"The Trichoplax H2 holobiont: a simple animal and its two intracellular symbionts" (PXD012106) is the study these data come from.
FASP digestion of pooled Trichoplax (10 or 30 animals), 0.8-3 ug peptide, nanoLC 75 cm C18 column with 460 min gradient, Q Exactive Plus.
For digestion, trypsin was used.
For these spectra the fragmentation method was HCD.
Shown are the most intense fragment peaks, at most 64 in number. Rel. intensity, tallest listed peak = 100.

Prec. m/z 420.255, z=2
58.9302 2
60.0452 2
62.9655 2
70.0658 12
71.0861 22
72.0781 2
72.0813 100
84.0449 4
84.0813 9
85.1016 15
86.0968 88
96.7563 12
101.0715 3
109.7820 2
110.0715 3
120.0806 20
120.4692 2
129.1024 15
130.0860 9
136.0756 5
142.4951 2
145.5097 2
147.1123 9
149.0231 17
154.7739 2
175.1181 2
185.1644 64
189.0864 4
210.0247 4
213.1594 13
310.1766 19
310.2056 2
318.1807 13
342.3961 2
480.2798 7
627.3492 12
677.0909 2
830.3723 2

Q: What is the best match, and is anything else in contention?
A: VLFGLYK
Assignment confidence: 0.95

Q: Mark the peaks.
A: 72.08 V immonium, 84.08 K-NH3 immonium, 86.10 L/I immonium, 120.08 F immonium, 129.10 y1-H2O, 130.09 y1-NH3, 136.08 Y immonium, 147.11 y1, 185.16 a2, 213.16 b2, 310.18 y2, 318.18 int. LFG, 480.28 y4, 627.35 y5

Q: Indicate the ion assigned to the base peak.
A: m/z 72.0813 is due to V immonium, that is, the immonium ion of valine.

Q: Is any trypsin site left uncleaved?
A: No.

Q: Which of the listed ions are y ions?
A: y1, y2, y4 and y5.

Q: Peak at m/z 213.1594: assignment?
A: The annotation at m/z 213.1594 is b2, which stands for the first 2 residues (VL), charge 1+.